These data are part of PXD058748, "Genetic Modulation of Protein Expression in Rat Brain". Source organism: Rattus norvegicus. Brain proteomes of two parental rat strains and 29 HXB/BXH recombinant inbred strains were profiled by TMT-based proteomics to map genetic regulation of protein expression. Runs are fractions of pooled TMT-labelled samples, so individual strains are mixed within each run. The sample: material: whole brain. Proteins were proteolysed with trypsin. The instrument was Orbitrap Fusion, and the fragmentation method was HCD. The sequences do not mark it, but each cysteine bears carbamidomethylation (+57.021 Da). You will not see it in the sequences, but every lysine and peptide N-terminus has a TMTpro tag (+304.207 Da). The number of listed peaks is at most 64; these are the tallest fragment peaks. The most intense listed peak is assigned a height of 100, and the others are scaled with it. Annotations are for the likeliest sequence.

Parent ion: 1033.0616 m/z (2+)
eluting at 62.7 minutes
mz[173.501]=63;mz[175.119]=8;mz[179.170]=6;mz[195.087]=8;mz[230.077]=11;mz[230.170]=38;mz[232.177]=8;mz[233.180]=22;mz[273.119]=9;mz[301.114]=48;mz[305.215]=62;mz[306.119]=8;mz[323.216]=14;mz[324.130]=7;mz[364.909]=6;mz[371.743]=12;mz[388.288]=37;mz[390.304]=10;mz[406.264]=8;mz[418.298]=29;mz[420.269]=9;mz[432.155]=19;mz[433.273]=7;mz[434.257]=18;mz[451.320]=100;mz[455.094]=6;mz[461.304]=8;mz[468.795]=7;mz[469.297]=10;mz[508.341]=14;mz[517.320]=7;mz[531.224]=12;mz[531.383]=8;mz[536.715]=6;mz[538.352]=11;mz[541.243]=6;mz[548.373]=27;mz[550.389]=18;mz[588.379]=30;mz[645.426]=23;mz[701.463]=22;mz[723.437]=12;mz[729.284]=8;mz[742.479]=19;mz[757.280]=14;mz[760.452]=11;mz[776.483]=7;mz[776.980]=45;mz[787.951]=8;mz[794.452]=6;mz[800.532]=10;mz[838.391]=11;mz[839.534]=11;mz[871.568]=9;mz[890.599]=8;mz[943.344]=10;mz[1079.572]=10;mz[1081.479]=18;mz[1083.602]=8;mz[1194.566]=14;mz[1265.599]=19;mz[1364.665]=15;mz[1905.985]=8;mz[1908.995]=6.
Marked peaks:
  305.22 whole tag
  406.26 a1
  434.26 b1
  451.32 y1
  588.38 y2
  701.46 y3
  800.53 y4
  838.39 b5
  871.57 y5
  1081.48 b7
  1194.57 b8
  1265.60 b9
  1364.67 b10
Putative peptide: EGSMENEIAVLHK
Match confidence: firm, 99%
Modifications: only the fixed ones | Formula: C77[13C]14H151N19[15N]4O28S | Calculated mass: 2064.1171 Da | Error: -4.1 ppm | Share of listed intensity explained: 31% | Backbone bonds with an ion: 8 of 12 | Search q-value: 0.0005 | Protein: Calcium/calmodulin-dependent protein kinase type 1 (Camk1, Q63450) | Order not fixed by the main ion series: G2-E5, N6-E7